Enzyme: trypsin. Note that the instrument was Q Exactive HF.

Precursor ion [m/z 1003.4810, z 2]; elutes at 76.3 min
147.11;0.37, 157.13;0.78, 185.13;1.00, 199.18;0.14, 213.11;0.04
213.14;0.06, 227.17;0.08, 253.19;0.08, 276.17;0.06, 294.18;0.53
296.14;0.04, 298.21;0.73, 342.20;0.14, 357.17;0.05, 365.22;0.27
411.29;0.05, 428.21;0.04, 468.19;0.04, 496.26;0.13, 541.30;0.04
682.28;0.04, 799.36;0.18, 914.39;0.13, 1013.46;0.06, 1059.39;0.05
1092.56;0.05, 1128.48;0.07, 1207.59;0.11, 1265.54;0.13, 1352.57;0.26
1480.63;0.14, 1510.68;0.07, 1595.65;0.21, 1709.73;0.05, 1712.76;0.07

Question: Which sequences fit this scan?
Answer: {"AILLDGASHDVDSSEMAFK": "secure"}

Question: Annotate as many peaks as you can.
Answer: 147.11 -> y1+ | 294.18 -> y2+ | 365.22 -> y3+ | 496.26 -> y4+ | 799.36 -> y7+ | 914.39 -> y8+ | 1013.46 -> y9+ | 1128.48 -> y10+ | 1265.54 -> y11+ | 1352.57 -> y12+ | 1480.63 -> y14+ | 1595.65 -> y15+ | 185.13 -> b2+ | 298.21 -> b3+ | 411.29 -> b4+ | 1092.56 -> b11+ | 1207.59 -> b12+ | 1510.68 -> b15+ | 1712.76 -> b17+ | 276.17 -> y2-H2O+ | 157.13 -> a2+ | 199.18 -> IL-CO internal | 227.17 -> IL internal | 342.20 -> LLD internal | 357.17 -> LDGA internal

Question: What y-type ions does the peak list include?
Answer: y1, y2, y3, y4, y7, y8, y9, y10, y11, y12, y14 and y15.